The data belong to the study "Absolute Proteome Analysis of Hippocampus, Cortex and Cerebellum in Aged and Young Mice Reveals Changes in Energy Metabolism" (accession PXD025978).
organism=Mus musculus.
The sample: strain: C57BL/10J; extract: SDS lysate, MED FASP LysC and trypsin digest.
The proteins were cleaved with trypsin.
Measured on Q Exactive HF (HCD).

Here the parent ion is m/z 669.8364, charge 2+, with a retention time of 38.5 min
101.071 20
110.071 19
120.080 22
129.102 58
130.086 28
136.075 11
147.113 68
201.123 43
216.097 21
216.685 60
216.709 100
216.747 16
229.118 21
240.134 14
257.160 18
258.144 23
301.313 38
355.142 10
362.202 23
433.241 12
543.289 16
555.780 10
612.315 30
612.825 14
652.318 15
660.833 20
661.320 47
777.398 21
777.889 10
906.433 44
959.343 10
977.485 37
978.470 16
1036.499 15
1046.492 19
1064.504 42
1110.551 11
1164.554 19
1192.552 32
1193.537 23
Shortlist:
1) DLSARFSEASQK - high
PTMs: none | Elemental formula: C56H91N17O21 | Intensity explained: 62% | Backbone bonds with an ion: 8 of 11 | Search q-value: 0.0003 | Species: Mus musculus | Residues the ladder does not order: S3-R5, F6-S7
Fragment matches:
101.071 immonium Q
120.080 immonium F
129.102 y1-H2O
130.086 y1-NH3
147.113 y1
201.123 a2
216.097 int SQ
229.118 b2
257.160 y2-H2O
258.144 y2-NH3
362.202 y3
433.241 y4
543.289 b5
555.780 y10++
612.315 y11++
660.833 p-H2O++
661.320 p-NH3++
777.398 b7
906.433 b8
1036.499 a10
1046.492 b10-H2O
1064.504 b10
1110.551 y10
1192.552 b11